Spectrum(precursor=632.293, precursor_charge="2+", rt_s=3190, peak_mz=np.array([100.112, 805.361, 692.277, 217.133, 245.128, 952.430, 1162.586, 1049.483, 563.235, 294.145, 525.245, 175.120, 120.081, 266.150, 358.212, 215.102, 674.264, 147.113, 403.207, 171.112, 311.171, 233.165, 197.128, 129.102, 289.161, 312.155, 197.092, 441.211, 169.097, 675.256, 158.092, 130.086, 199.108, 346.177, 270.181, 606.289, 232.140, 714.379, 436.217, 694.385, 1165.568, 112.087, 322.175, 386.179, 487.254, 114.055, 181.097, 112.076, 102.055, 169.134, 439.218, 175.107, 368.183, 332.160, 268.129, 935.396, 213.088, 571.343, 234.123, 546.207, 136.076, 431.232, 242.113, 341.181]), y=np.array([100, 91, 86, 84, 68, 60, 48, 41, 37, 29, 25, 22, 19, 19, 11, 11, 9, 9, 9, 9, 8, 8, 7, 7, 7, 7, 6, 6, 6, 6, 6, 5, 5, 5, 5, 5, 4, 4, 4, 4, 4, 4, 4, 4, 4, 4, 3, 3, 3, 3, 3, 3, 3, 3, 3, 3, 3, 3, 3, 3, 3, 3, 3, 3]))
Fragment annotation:
* 175.120 = y1 +R
* 232.140 = y2 +G
* 289.161 = y3 +G
* 403.207 = y4 +N
* 563.235 = y5 +C[+57.0215]
* 692.277 = y6 +E
* 805.361 = y7 +I
* 952.430 = y8 +F
* 1049.483 = y9 +P
* 525.245 = y9 2+
* 114.055 = b1 +[+42.0106]-A
* 215.102 = b2 +T
* 312.155 = b3 +P
* 158.092 = y1-NH3
* 386.179 = y4-NH3
* 546.207 = y5-NH3
* 674.264 = y6-H2O
* 675.256 = y6-NH3
* 935.396 = y8-NH3
* 197.092 = b2-H2O
* 294.145 = b3-H2O
* 441.211 = b4-H2O
* 171.112 = int. TP-CO
* 181.097 = int. TP-H2O
* 199.108 = int. TP
* 217.133 = int. PF-CO
* 245.128 = int. PF
* 346.177 = int. TPF
* 358.212 = int. PFI
* 487.254 = int. PFIE
* 102.055 = immonium E
* 112.087 = immonium R-NH3
* 120.081 = immonium F
Best match: [+42.0106]-ATPFIEC[+57.0215]NGGR (0.99)
Modifications: acetylation on the N-terminus and carbamidomethylation on C7; Elemental formula: C53H82N16O18S; Theoretical neutral mass: 1262.5714 Da; Bonds covered: 10 of 10; Organism: Homo sapiens; Order not fixed by the main ion series: none

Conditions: Organism of origin: Homo sapiens. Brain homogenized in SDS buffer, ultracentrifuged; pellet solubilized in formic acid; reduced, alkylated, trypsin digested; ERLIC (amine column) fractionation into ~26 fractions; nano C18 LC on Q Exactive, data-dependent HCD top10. Sample details: run type: fraction series; material: post-mortem brain tissue; clinical group: dementia; fraction: ERLIC fraction 08. The protease here was trypsin. For these spectra the fragmentation method was HCD.